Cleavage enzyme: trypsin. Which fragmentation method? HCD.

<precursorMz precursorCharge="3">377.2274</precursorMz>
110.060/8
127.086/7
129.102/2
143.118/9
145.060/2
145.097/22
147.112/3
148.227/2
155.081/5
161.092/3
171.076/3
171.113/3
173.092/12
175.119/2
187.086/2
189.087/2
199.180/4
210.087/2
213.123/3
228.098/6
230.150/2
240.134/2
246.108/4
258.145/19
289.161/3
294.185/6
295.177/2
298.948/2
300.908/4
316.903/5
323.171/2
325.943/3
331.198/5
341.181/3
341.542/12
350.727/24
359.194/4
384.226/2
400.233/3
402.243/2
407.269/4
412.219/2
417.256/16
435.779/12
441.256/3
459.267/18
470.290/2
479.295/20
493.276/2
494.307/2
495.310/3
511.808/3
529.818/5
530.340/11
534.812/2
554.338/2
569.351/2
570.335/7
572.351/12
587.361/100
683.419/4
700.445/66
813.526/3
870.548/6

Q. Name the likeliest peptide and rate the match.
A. ATSGIIGINRK (confidence 99%)

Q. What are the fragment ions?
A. y1-H2O 129.102 | int(GI-CO) 143.118 | int(SG) 145.060 | a2 145.097 | y1 147.112 | b2-H2O 155.081 | int(TS-CO) 161.092 | int(TS-H2O) 171.076 | int(GI) 171.113 | b2 173.092 | int(TS) 189.087 | int(TSG-H2O) 228.098 | int(SGI-H2O) 240.134 | int(TSG) 246.108 | int(SGI) 258.145 | y5++ 294.185 | y6++ 350.727 | int(TSGI) 359.194 | y3-NH3 400.233 | y7++ 407.269 | b5-H2O 412.219 | y3 417.256 | y8++ 435.779 | int(GINR) 441.256 | y9-H2O++ 470.290 | y9++ 479.295 | y10++ 529.818 | y4 530.340 | y5-NH3 570.335 | y5 587.361 | y6-NH3 683.419 | y6 700.445 | y7 813.526 | y8 870.548

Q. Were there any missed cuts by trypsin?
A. The enzyme failed to cut after R10, giving a count of 1.

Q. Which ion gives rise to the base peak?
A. You are looking at y5 at m/z 587.361, which corresponds to the last 5 residues (GINRK), charge 1+.

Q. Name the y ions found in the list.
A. y1, y3, y4, y5, y6, y7, y8, y9 and y10.

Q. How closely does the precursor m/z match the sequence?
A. The deviation from the calculated m/z of 377.2278 is -1.0 ppm.